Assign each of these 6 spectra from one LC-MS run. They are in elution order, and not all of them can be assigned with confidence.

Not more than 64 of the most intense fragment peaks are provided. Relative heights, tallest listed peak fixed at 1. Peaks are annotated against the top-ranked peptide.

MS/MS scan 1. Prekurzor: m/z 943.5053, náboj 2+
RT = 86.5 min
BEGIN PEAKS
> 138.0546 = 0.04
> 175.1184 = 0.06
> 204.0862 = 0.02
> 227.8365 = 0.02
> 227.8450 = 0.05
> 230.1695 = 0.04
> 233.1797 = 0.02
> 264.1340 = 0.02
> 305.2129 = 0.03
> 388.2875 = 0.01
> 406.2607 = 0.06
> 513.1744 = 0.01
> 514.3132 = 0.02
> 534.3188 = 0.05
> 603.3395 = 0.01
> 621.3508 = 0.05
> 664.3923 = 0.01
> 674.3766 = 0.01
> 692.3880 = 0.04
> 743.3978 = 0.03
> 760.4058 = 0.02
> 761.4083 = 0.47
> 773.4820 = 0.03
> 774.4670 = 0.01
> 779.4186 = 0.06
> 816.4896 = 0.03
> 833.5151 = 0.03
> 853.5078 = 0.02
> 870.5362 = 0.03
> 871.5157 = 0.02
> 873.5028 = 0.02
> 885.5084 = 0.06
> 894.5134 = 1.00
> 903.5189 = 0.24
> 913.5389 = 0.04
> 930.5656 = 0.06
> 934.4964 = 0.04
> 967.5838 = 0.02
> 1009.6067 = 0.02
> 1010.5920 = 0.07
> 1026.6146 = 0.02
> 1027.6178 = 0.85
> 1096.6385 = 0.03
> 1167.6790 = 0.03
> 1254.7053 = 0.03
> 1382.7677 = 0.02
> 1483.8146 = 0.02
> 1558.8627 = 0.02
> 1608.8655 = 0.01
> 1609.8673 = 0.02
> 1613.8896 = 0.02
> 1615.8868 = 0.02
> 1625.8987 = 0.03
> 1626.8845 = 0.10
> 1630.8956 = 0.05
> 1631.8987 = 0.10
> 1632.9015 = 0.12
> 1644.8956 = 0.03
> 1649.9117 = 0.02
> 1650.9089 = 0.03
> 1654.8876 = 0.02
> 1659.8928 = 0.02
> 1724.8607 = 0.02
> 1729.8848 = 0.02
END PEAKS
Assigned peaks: y1 (175.1184), y4 (833.5151), y5 (930.5656), y6 (1027.6178), y6++ (514.3132), b1 (406.2607), b2 (534.3188), b3 (621.3508), b4 (692.3880), y4-NH3 (816.4896), y5-NH3 (913.5389), y6-H2O (1009.6067), y6-NH3 (1010.5920), y7-H3PO4 (1096.6385), y8-H3PO4 (1167.6790), y9-H3PO4 (1254.7053), y10-H3PO4 (1382.7677), b3-H2O (603.3395), b4-H2O (674.3766), b5-H3PO4 (761.4083), a4 (664.3923), parent-H3PO4++ (894.5134), parent-H2O++ (934.4964), internal-PPPK[+304.2071]E (853.5078), cleaved tag (305.2129)
Rank 1: [+304.2071]-TQSAS[+79.9663]PPPK[+304.2071]ER
Posterior probability: 99%
Mods: a TMTpro tag on the N-terminus, phosphorylation on S5 and a TMTpro tag on K9
Error: +0.3 ppm
Matched intensity: 69%
Bond coverage: 8 of 10
Measured neutral mass: 1884.996 Da

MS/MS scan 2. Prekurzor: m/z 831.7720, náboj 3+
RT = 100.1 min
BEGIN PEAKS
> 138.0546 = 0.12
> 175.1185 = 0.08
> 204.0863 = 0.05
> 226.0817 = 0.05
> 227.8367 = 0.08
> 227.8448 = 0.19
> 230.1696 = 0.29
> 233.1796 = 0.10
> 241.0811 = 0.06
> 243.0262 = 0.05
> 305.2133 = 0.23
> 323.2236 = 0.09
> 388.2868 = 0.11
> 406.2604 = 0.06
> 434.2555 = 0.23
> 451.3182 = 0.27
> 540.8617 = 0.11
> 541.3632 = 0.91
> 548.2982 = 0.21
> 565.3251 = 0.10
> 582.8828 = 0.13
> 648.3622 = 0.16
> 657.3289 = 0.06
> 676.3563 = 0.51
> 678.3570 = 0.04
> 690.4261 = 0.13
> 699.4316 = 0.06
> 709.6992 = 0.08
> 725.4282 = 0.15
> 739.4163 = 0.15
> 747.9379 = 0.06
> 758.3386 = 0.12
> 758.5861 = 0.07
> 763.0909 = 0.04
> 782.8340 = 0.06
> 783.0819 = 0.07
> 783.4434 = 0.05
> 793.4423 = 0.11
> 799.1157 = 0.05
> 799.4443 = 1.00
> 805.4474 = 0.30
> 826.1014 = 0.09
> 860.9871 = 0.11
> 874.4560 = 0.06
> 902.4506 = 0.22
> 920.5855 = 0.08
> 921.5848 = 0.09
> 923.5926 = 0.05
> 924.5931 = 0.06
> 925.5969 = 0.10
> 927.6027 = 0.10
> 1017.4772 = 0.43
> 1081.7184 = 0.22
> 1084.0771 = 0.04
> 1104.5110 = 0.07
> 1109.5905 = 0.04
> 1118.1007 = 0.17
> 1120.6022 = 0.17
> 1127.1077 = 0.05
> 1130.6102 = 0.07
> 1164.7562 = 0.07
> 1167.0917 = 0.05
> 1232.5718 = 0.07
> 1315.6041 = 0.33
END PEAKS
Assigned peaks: y1 (451.3182), y4 (1081.7184), y4++ (541.3632), y7++ (739.4163), b1 (434.2555), b2 (548.2982), b3 (676.3563), b5 (902.4506), y5-H3PO4 (1164.7562), y5-H3PO4++ (582.8828), y7-H3PO4++ (690.4261), a1 (406.2604), a3 (648.3622), a5 (874.4560), parent-H3PO4+++ (799.1157), parent-NH3+++ (826.1014), cleaved tag (305.2133)
Rank 1: [+304.2071]-ENQPENSQT[+79.9663]PTK[+304.2071]K[+304.2071]
Posterior probability: 85%
Mods: a TMTpro tag on the N-terminus, phosphorylation on T9, a TMTpro tag on K12 and a TMTpro tag on K13
Error: -6.1 ppm
Matched intensity: 39%
Bond coverage: 7 of 12
Measured neutral mass: 2492.294 Da

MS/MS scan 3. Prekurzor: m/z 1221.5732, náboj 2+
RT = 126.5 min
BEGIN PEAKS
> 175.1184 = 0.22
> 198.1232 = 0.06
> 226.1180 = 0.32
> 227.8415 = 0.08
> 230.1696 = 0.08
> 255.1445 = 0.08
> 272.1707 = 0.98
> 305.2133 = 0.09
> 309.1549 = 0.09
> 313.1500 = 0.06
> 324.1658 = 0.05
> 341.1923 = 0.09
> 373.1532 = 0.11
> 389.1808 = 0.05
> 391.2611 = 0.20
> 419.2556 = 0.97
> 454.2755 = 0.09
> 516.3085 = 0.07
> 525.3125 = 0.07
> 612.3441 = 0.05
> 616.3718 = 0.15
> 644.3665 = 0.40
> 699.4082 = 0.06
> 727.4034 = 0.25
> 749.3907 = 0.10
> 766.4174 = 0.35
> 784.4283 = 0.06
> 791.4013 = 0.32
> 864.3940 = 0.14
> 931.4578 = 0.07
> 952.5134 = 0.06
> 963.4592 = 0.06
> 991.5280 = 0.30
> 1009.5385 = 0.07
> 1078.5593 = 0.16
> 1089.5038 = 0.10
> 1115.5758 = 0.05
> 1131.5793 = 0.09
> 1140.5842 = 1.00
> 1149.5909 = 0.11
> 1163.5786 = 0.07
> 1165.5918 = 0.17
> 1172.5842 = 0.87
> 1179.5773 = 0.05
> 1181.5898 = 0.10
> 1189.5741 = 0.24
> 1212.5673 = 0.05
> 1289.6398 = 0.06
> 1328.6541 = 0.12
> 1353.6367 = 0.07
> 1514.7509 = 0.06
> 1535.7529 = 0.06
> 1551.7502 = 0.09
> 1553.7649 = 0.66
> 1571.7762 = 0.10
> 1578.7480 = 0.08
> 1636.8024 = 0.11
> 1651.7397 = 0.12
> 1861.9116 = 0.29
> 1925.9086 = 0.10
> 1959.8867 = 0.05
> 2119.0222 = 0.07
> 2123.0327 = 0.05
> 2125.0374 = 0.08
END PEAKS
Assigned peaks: y1 (175.1184), y2 (272.1707), y8 (864.3940), y10 (1089.5038), y15 (1651.7397), b1 (419.2556), b2 (516.3085), b3 (644.3665), b4 (791.4013), b7 (1179.5773), b9 (1353.6367), b11 (1578.7480), y2-NH3 (255.1445), y3-H3PO4 (341.1923), y4-H3PO4 (454.2755), y5-H3PO4 (525.3125), y6-H3PO4 (612.3441), y8-H3PO4 (766.4174), y10-H3PO4 (991.5280), y11-H3PO4 (1078.5593), y12-H3PO4 (1165.5918), y13-H3PO4 (1328.6541), y15-H3PO4 (1553.7649), y18-H3PO4 (1925.9086), y18-CH4SO (1959.8867), y18-H3PO4++ (963.4592), b4-CH4SO (727.4034), b6-CH4SO (952.5134), b7-CH4SO (1115.5758), b9-CH4SO (1289.6398), b11-CH4SO (1514.7509), a1 (391.2611), a3 (616.3718), parent-H3PO4++ (1172.5842), parent-CH4SO++ (1189.5741), parent-H2O++ (1212.5673), internal-PQ-CO (198.1232), internal-PQ (226.1180), internal-SPQ (313.1500), internal-PQM[+15.9949] (373.1532), internal-PQY (389.1808), cleaved tag (305.2133)
Rank 1: [+304.2071]-NPQM[+15.9949]PQYSSPQPGSALS[+79.9663]PR
Posterior probability: 99%
Mods: a TMTpro tag on the N-terminus, oxidation on M4 and phosphorylation on S17
Error: -2.2 ppm
Matched intensity: 75%
Bond coverage: 9 of 18
Measured neutral mass: 2441.132 Da

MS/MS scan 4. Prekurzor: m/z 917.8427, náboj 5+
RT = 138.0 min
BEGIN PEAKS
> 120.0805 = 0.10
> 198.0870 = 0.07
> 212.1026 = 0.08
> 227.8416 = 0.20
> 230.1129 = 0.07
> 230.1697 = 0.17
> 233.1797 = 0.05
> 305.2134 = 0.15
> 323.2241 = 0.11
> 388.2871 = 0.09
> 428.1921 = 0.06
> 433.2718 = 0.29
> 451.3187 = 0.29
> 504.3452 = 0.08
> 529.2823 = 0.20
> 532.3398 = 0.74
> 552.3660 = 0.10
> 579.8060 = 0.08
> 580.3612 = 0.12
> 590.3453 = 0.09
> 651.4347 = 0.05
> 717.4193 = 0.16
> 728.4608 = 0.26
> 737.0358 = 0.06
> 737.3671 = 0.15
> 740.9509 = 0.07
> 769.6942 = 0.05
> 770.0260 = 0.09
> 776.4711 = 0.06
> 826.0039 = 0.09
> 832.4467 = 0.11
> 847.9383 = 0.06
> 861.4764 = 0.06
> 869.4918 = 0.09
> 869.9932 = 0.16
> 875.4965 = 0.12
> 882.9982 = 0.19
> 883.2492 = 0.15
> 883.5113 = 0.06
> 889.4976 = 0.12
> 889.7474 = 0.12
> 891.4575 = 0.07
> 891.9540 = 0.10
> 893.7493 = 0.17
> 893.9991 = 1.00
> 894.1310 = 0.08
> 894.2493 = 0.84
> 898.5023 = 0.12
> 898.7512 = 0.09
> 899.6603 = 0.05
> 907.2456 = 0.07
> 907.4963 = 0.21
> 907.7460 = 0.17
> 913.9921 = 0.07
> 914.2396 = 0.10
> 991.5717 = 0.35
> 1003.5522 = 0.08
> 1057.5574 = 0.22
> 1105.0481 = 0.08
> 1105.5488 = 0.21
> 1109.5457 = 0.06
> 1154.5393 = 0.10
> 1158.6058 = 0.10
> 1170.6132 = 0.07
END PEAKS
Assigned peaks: y1 (451.3187), y2 (580.3612), y3 (717.4193), y4 (832.4467), y6 (1057.5574), y6++ (529.2823), y7 (1158.6058), y7++ (579.8060), y13++ (891.4575), y18+++ (769.6942), b1 (433.2718), b2 (532.3398), b4 (728.4608), b5 (875.4965), b6 (1003.5522), y18-H3PO4++ (1105.0481), a2 (504.3452), parent-H2O^5 (914.2396), internal-PGG (212.1026), imm. F (120.0805), cleaved tag (305.2134), y18+++ isotope (770.0260), y13++ isotope (891.9540)
Rank 1: [+304.2071]-QVPVM[+15.9949]QGTGM[+15.9949]QGASIQGGSQPGGFS[+79.9663]PGQNQVTPQDHEK[+304.2071]
Posterior probability: 75%
Measured neutral mass: 4584.177 Da

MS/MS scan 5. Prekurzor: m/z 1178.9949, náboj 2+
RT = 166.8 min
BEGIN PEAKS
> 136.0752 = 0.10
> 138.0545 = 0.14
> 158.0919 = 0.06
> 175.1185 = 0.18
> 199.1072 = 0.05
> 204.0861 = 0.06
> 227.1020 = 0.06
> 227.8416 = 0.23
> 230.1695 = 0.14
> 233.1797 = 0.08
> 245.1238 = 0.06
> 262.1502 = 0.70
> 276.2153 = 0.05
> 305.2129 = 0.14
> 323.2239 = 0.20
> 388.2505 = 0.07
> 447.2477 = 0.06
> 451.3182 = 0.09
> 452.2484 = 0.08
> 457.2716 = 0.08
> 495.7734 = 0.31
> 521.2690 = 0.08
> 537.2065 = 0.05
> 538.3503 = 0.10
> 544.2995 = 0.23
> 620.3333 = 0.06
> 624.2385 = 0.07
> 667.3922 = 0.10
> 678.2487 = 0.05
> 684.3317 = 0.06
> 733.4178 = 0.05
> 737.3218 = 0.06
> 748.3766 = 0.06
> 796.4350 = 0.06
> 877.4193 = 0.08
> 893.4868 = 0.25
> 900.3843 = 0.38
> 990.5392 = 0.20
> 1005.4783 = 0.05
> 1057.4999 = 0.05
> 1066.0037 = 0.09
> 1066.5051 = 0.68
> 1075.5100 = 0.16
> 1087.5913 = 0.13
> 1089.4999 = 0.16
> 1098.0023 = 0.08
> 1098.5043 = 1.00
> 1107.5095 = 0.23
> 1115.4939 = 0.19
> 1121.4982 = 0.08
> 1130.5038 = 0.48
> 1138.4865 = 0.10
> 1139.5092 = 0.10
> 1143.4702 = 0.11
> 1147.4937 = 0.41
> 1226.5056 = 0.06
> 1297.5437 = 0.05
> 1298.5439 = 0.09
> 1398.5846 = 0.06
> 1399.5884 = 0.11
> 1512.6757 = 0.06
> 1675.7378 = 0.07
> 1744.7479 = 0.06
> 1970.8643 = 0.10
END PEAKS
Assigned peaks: y1 (175.1185), y2 (262.1502), y4 (537.2065), y5 (624.2385), y6 (737.3218), y7 (900.3843), y10 (1143.4702), b1 (452.2484), y1-NH3 (158.0919), y2-NH3 (245.1238), y11-CH4SO (1226.5056), y12-CH4SO (1297.5437), y13-CH4SO (1398.5846), b2-H3PO4 (521.2690), b3-H3PO4 (684.3317), imm. Y (136.0752), cleaved tag (305.2129)
Rank 1: [+304.2071]-M[+15.9949]S[+79.9663]YLTAM[+15.9949]GADYLSC[+57.0215]DSR
Posterior probability: 95%
Mods: a TMTpro tag on the N-terminus, oxidation on M1, phosphorylation on S2, oxidation on M7 and carbamidomethylation on C14
Error: +0.2 ppm
Matched intensity: 24%
Bond coverage: 8 of 16
Measured neutral mass: 2355.975 Da

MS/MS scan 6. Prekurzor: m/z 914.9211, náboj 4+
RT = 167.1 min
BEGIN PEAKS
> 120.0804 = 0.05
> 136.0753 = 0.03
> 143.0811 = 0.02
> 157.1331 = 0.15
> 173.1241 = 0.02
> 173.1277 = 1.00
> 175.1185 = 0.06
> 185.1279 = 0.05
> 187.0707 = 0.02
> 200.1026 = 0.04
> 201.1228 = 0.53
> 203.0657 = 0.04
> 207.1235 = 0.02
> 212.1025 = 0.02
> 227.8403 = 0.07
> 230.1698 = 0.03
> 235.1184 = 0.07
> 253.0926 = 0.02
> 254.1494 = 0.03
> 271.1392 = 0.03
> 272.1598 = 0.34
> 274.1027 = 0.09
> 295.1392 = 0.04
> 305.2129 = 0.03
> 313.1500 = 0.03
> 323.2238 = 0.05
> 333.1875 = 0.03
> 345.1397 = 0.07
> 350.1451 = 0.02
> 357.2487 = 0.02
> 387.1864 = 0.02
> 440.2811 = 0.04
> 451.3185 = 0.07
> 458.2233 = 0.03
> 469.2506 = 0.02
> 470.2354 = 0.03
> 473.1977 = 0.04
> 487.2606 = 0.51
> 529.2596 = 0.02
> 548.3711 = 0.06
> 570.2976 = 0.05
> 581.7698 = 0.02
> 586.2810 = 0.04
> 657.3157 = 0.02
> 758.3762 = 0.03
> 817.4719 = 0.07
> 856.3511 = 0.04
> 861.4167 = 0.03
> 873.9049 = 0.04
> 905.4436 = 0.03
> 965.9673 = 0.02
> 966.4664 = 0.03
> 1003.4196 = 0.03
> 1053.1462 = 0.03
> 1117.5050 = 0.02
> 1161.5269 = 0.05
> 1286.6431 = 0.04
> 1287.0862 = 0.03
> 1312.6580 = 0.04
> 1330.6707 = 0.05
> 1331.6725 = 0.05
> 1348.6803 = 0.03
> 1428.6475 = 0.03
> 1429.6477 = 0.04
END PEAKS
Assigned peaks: y1 (175.1185), y3 (333.1875), y5 (487.2606), y8 (856.3511), y9 (1003.4196), y14 (1428.6475), y5-H2O (469.2506), y5-NH3 (470.2354), y6-H3PO4 (570.2976), y8-H3PO4 (758.3762), y9-H3PO4 (905.4436), y14-H3PO4 (1330.6707), a3 (548.3711), internal-PGG (212.1025), internal-GTL-H2O (254.1494), internal-AAQ (271.1392), internal-GTL (272.1598), internal-TPGG (313.1500), internal-PHD (350.1451), imm. F (120.0804), imm. Y (136.0753), cleaved tag (305.2129), y14-H3PO4 isotope (1331.6725), y14 isotope (1429.6477)
Rank 1: [+304.2071]-TVAIS[+79.9663]DAAQLPHDYC[+57.0215]TTPGGTLFSTT[+79.9663]PGGTR
Posterior probability: 45%
Other contenders: [+304.2071]-T[+79.9663]VAISDAAQLPHDYC[+57.0215]TTPGGTLFSTT[+79.9663]PGGTR - 5%
Measured neutral mass: 3655.655 Da

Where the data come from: Sample origin: Homo sapiens. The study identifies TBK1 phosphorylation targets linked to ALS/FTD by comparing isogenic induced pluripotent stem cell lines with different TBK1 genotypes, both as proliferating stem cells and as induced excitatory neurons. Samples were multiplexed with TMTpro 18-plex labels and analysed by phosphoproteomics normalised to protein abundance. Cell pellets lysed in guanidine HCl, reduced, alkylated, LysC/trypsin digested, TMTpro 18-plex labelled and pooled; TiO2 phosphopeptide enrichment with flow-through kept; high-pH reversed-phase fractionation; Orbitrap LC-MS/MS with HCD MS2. The sample: method: TMTpro 18-plex, Orbitrap HCD MS2. The digesting enzyme was trypsin. The data were collected using HCD fragmentation.